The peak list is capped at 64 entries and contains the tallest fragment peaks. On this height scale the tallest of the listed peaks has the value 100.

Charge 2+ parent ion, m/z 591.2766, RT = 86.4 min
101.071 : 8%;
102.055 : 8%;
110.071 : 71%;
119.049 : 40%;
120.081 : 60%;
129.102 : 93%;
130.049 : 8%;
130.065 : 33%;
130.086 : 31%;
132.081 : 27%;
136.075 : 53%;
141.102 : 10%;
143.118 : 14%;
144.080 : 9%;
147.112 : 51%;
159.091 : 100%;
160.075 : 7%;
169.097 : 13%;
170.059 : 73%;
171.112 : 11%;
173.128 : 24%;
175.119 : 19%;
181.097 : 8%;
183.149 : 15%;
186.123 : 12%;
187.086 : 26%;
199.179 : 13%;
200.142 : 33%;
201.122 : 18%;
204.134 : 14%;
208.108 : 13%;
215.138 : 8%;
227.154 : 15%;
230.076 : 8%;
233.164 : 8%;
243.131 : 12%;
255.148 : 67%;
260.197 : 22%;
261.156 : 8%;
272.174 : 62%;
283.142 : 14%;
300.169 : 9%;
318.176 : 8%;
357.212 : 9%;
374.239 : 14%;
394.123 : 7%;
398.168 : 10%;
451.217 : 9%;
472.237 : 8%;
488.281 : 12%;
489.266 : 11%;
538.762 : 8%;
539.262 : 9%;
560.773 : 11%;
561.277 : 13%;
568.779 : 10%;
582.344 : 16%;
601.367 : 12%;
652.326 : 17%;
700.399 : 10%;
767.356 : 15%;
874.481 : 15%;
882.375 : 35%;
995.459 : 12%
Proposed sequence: WLDDYDNLK (99%)
PTMs: none
Calculated monoisotopic mass: 1180.5401 Da
Intensity explained: 39%
Bond coverage: 8 of 8
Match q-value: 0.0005
Measured neutral mass: 1180.539 Da
Residues the ladder does not order: none
Annotation:
| m/z | ion |
|---|---|
| 159.091 | immonium W |
| 129.102 | y1-H2O |
| 272.174 | a2 |
| 136.075 | immonium Y |
| 147.112 | y1 |
| 882.375 | y7 |
| 130.086 | y1-NH3 |
| 260.197 | y2 |
| 652.326 | y5 |
| 767.356 | y6 |
| 374.239 | y3 |
| 995.459 | y8 |
| 489.266 | y4 |
| 357.212 | y3-NH3 |
| 300.169 | b2 |
| 472.237 | y4-NH3 |
| 394.123 | int(DDY) |

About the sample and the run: The protease here was trypsin. Instrument = Q Exactive; fragmentation = HCD.